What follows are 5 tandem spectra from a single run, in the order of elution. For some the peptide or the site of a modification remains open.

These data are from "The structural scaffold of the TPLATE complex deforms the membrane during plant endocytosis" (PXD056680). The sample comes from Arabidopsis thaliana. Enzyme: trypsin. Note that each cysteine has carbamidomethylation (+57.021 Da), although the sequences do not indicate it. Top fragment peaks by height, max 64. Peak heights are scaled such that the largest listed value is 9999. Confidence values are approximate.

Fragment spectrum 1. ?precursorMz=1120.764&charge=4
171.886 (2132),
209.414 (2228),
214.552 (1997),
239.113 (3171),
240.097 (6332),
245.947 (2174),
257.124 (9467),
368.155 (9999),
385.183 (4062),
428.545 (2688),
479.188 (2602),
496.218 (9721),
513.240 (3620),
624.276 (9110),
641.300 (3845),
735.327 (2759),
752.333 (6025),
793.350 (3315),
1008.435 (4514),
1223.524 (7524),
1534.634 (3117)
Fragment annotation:
ion	m/z
y7	793.350
y11	1223.524
b2 +[Gln->pyro-Glu]-QQ	240.097
b3 +Q	368.155
b4 +Q	496.218
b5 +Q	624.276
b6 +Q	752.333
b8 +QQ	1008.435
b4-NH3	479.188
int QQ	257.124
int QQQ	385.183
int QQQQ	513.240
Peptide: [Gln->pyro-Glu]-QQQQQQQQQQQQQQQQQQQQQQQQTVSQNTNSDQSSR [low, 60%]
Precursor neutral mass: 4479.027 Da

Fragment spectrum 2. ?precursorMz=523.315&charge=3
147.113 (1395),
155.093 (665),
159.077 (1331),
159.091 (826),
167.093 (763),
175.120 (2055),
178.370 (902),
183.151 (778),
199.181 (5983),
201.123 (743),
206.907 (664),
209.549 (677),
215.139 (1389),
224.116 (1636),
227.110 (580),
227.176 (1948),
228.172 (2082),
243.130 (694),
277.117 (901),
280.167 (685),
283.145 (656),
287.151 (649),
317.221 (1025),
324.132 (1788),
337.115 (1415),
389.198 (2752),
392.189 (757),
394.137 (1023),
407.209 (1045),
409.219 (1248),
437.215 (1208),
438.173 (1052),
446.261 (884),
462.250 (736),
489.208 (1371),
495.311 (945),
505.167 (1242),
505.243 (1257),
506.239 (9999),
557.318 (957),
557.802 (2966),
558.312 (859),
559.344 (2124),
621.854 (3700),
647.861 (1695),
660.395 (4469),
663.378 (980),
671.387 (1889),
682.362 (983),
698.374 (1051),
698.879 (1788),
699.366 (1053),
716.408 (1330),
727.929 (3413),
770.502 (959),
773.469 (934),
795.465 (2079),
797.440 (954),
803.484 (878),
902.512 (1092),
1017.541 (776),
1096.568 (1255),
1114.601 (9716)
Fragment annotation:
ion	m/z
y1 +K	147.113
y3 +GI	317.221
y4 +E	446.261
y5 +L	559.344
y6 +T	660.395
y7 +L	773.469
y8 +E	902.512
y9 +D	1017.541
y10 +P	1114.601
y10 2+	557.802
y11 2+ +K	621.854
y12 2+ +V	671.387
y13 2+ +L	727.929
b2 +IL	227.176
b7	795.465
a2	199.181
int LT	215.139
int VK	228.172
Peptide: ILVKPDELTLEGIK [high, 99%]
Intensity explained: 45%
Precursor neutral mass: 1566.923 Da

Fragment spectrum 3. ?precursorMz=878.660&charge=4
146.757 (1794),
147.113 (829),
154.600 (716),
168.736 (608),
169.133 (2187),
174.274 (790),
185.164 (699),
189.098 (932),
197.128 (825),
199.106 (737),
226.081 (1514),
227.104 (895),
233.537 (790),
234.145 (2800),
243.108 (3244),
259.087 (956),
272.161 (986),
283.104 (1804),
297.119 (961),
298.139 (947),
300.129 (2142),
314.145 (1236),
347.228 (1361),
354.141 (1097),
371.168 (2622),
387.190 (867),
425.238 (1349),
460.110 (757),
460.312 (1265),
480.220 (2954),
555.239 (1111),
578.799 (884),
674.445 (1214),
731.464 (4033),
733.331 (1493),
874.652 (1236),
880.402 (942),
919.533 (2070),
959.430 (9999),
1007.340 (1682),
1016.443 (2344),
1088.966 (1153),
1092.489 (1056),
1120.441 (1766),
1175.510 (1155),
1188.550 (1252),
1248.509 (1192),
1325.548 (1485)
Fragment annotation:
ion	m/z
y1 +K	147.113
y2 +S	234.145
y3 +I	347.228
y4 +L	460.312
y6 +TL	674.445
y7 +G	731.464
y9 +GM	919.533
b8	1007.340
b9 +L	1120.441
b10 +Q	1248.509
b18 2+	1088.966
b25 2+	1325.548
b5-NH3	555.239
int GTL	272.161
Peptide: KEAENCDCLQGFQVCHSLGGGTGSGMGTLLISK [fairly high, 90%]
Intensity explained: 30%
Precursor neutral mass: 3510.611 Da

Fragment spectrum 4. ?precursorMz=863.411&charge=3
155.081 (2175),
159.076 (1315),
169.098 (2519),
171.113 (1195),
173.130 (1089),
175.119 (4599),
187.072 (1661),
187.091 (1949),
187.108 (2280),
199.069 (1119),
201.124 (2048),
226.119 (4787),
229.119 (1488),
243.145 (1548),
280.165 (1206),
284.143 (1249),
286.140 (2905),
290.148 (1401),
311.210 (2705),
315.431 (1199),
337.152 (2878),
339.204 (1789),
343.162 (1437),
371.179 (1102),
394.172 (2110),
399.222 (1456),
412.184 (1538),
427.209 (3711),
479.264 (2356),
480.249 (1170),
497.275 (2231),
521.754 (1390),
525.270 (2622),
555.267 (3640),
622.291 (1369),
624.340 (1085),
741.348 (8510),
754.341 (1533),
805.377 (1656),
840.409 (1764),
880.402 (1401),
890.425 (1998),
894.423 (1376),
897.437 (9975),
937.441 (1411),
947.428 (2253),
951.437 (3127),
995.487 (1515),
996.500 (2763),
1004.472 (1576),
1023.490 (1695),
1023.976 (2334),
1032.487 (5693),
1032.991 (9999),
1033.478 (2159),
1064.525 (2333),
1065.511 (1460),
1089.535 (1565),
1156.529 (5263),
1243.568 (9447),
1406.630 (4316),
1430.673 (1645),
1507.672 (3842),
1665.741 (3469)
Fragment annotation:
ion	m/z
y1 +R	175.119
y2 +D	290.148
y3 +H	427.209
y4 +Q	555.267
y5 +W	741.348
y5 2+	371.179
y6 +V	840.409
y7 +G	897.437
y8 +V	996.500
y9 +C	1156.529
y10 +S	1243.568
y10 2+	622.291
y11 +Y	1406.630
y12 +T	1507.672
y12 2+	754.341
y14 +GT	1665.741
y16 2+ +DL	947.428
y18 2+ +GI	1032.487
b2 +GE	187.072
b5 +GPA	412.184
b6 +I	525.270
y7-NH3	880.402
y18-H2O 2+	1023.490
y18-NH3 2+	1023.976
b5-H2O	394.172
a2	159.076
a6	497.275
int GP	155.081
int PA	169.098
int IG	171.113
int ID-CO	201.124
int GPA	226.119
int ID	229.119
int GID	286.140
int GPAI	339.204
int IGID	399.222
y18 2+ isotope	1032.991
Peptide: GEGPAIGIDLGTTYSCVGVWQHDR [high, 99%]
Intensity explained: 72%
Precursor neutral mass: 2587.211 Da

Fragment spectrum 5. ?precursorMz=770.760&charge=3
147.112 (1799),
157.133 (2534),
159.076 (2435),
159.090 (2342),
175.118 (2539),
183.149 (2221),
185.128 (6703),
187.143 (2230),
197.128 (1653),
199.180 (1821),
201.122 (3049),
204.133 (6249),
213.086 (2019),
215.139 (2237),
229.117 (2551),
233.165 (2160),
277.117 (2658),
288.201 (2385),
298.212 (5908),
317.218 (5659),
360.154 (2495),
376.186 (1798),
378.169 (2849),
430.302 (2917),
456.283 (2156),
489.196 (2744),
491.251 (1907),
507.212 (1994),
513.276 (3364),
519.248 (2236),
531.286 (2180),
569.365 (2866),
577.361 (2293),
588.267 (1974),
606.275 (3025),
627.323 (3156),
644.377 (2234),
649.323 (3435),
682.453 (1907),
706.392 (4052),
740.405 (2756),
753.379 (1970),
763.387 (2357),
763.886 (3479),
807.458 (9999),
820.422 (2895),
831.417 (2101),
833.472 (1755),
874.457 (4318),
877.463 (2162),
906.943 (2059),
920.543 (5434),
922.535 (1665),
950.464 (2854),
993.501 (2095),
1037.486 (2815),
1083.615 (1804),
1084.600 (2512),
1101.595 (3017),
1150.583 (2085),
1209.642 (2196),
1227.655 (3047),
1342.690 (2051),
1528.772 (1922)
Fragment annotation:
ion	m/z
y1 +K	147.112
y2 +G	204.133
y3 +L	317.218
y4 +L	430.302
y7 +TEF	807.458
y8 +L	920.543
y12	1342.690
b2 +IA	185.128
b3 +L	298.212
b6 +ITG	569.365
b7 +I	682.453
b13	1227.655
b13-H2O	1209.642
a2	157.133
int LTEF	491.251
Peptide: IALITGITGQDGSYLTEFLLGK [high, 99%]
Intensity explained: 34%
From protein: GDP-mannose 4,6 dehydratase 2 (MUR1, P93031)
Precursor neutral mass: 2309.258 Da